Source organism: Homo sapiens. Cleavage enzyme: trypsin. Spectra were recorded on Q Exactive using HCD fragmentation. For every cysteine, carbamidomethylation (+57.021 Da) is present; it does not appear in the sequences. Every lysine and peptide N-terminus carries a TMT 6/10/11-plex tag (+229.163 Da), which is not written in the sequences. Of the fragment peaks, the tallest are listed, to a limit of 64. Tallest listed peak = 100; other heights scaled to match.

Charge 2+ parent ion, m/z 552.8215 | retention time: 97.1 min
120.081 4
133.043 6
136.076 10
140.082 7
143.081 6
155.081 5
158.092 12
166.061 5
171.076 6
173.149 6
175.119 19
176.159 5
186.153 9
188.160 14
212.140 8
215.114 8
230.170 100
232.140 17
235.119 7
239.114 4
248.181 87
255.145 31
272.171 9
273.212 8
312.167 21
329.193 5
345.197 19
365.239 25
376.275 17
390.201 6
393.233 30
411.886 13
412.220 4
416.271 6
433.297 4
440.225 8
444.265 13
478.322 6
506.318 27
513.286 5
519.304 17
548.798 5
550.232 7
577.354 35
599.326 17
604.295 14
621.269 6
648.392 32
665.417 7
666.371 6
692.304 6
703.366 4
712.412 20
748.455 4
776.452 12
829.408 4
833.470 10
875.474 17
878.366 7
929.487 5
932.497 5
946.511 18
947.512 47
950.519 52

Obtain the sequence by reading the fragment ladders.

With m/z 552.8215 and charge 2+, the precursor has a neutral mass of 1103.628 Da.

y series (read from the C-terminus; start 19.018, water plus a proton):
y1 175.119: +156.101 = R
y2 272.171: +97.052 = P
y3 329.193: +57.022 = G
y(n) 599.326: +270.133 = a gap consistent with N + R
y(n) 712.412: +113.086 = L/I
From: last y ion; to: whole peptide (MH+); difference: 392.22 = Y with the terminal +229.16

With a proton (1.007) as the starting point, the b ladder from the N-terminus reads:
b1 393.233: +392.226 = Y with the terminal +229.16
b2 506.318: +113.085 = L/I
b3 577.354: +71.036 = A
b4 648.392: +71.038 = A
b5 776.452: +128.060 = Q
b6 833.470: +57.018 = G
Between the last b ion and the whole peptide (MH+ - H2O): 253.16 = a gap consistent with P + R

Result: YIAAQGPR, 1103.629 Da (calculated). The steps do not tell L from I, so the letters chosen there are not shown by the ladders.

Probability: 99%
Peak annotations:
ion	m/z
y1	175.119
y2	272.171
y3	329.193
y6	599.326
y7	712.412
b1	393.233
b2	506.318
b3	577.354
b4	648.392
b5	776.452
b6	833.470
y1-NH3	158.092
y2-NH3	255.145
y3-NH3	312.167
y4-NH3	440.225
a1	365.239
a2	478.322
a5	748.455
imm Y	136.076
cleaved tag	230.170